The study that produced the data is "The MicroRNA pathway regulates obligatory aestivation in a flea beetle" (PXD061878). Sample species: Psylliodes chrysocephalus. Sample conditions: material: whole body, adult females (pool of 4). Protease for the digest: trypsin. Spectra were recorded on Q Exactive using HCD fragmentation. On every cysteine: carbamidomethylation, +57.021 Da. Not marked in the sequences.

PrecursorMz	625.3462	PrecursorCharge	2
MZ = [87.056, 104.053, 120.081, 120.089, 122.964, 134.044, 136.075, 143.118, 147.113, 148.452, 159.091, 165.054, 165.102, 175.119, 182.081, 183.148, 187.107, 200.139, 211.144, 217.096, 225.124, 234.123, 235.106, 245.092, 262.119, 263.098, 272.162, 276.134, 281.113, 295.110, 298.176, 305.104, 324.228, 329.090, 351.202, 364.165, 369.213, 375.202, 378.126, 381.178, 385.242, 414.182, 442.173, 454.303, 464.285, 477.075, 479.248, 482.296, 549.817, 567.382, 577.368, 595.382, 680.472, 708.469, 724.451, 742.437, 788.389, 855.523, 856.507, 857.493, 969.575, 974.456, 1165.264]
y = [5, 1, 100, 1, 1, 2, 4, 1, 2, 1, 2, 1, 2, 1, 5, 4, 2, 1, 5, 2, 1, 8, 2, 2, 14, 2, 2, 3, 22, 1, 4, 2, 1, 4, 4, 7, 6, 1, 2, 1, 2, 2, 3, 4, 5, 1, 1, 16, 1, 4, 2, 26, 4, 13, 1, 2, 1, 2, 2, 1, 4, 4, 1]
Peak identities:
y1	134.04
y2	281.11
b2	211.14
b3	324.23
b5	482.30
b6	595.38
b7	708.47
b8	855.52
b9	969.58
y3-NH3	378.13
b5-H2O	464.29
b6-H2O	577.37
a2	183.15
a5	454.30
a6	567.38
a7	680.47
internal-FN-CO	234.12
internal-FN	262.12
internal-LSA	272.16
internal-PLS	298.18
internal-PLSA	369.21
internal-IFN	375.20
internal-LSAL	385.24
imm. N	87.06
imm. F	120.08
Peptide: IPLSALIFNFD
P(correct): 0.99
Elemental formula: C61H92N12O16; Calculated monoisotopic mass: 1248.6754 Da; Mass error: +1.9 ppm; Backbone bonds with an ion: 8 of 10; Protein match: Peptidase M3A/M3B catalytic domain-containing protein (PSYICH_LOCUS12174, A0A9P0CY59); Species: Psylliodes chrysocephalus; Precursor neutral mass: 1248.678 Da; Specificity: one end was not made by the enzyme